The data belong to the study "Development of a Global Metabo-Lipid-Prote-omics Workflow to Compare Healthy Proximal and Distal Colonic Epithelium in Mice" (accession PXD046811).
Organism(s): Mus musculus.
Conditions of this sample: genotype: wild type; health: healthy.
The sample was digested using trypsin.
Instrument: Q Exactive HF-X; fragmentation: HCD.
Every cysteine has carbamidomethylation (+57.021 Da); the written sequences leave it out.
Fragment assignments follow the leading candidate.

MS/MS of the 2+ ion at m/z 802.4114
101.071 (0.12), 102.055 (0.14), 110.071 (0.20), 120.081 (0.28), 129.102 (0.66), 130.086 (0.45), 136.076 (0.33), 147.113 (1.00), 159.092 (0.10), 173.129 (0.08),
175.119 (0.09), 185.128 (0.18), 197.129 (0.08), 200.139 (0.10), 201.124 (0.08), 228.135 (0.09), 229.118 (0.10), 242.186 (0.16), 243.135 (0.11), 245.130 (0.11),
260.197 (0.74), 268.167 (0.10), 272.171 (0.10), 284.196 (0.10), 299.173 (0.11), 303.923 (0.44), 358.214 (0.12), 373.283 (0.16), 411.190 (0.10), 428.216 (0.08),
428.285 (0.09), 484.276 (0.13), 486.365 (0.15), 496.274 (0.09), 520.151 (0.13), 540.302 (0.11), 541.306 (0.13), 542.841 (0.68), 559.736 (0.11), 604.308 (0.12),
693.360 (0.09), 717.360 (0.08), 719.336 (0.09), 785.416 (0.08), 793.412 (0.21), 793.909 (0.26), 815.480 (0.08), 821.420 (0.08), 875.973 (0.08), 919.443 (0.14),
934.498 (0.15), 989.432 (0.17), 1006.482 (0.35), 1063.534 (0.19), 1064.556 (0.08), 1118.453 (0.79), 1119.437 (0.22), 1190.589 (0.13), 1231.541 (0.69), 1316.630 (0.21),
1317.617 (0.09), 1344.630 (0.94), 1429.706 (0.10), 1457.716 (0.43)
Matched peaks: y1 (147.113) | b11 (1344.630) | b9 (1118.453) | y2 (260.197) | b10 (1231.541) | y9^2 (542.841) | y1-H2O (129.102) | y1-NH3 (130.086) | b12 (1457.716) | immonium F (120.081) | precursor-NH3^2 (793.909) | precursor-H2O^2 (793.412) | a11 (1316.630) | y3 (373.283) | y2-H2O (242.186) | y4 (486.365) | immonium E (102.055) | b4 (520.151) | b9^2 (559.736) | int(EL) (243.135) | int(DL) (229.118) | int(DL-CO) (201.124) | y7 (815.480)
Best match: CFN[Ammonia-loss]DLRAEELLLK (prob. 0.70)
Observed mass: 1602.808 Da